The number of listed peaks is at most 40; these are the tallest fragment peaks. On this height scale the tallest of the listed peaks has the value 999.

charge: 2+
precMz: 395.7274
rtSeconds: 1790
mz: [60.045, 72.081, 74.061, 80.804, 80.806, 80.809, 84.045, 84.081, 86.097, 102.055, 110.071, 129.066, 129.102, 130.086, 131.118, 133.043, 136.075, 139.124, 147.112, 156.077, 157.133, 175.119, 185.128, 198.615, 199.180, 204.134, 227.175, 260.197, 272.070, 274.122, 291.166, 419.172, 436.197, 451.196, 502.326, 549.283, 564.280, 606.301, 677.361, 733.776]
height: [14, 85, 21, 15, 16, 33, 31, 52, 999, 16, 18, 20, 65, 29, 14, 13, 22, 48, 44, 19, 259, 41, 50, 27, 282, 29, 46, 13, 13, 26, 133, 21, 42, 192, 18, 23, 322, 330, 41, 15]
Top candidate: LIIC(cam)SGK (99%)
Modified residues: carbamidomethylation on C4
Formula: C34H63N9O10S
Precursor error: -2.0 ppm
Matched intensity: 65%
Bonds covered: 6 of 6
From protein: 2-oxoglutarate dehydrogenase complex component E1 (A0A3Q0KF78)
Taxon: Schistosoma mansoni
Ions assigned: 60.045 imm(S), 84.081 imm(K-NH3), 86.097 imm(L/I), 129.102 y1-H2O, 130.086 y1-NH3, 133.043 imm(C(cam)), 147.112 y1, 199.180 a2, 204.134 y2, 227.175 b2, 274.122 int(IC(cam)), 291.166 y3, 451.196 y4, 564.280 y5, 677.361 y6

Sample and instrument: The sample analysed here came from Schistosoma mansoni. The protein sample was treated with trypsin for digestion. Instrument = Q Exactive HF.